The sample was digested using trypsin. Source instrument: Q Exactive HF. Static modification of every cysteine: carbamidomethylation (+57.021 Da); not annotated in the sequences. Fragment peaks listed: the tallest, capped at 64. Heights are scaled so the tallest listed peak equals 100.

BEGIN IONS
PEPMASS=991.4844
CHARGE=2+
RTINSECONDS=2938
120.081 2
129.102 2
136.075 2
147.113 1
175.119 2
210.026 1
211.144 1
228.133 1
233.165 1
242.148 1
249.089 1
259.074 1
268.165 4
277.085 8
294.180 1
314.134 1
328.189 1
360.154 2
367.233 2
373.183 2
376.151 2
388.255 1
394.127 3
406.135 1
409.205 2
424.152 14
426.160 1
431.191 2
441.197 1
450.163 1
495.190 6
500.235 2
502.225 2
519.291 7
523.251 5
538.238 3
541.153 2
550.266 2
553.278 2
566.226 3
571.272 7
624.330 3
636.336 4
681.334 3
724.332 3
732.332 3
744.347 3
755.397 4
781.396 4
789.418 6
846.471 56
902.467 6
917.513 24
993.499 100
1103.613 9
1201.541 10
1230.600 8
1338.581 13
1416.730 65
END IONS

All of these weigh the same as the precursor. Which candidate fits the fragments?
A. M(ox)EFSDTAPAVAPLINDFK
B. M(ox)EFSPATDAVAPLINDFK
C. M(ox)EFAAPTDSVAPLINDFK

Answer: C, M(ox)EFAAPTDSVAPLINDFK. For the b and y ions, the match counts are 9 for A, 9 for B and 13 for C.

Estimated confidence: secure, 99%
Assigned peaks: 120.08: Imm-F; 129.10: y1-H2O; 147.11: y1; 211.14: PL internal; 228.13: IN internal; 249.09: a2; 259.07: b2-H2O; 268.17: VAP internal; 277.09: b2; 294.18: y2; 314.13: PTD internal; 360.15: b3-CH4SO; 409.21: y3; 424.15: b3; 431.19: b4-CH4SO; 495.19: b4; 500.24: PTDSV internal; 523.25: y4; 566.23: b5; 571.27: PTDSVA internal; 636.34: y5; 846.47: y7; 917.51: y8; 1103.61: y10; 1416.73: y13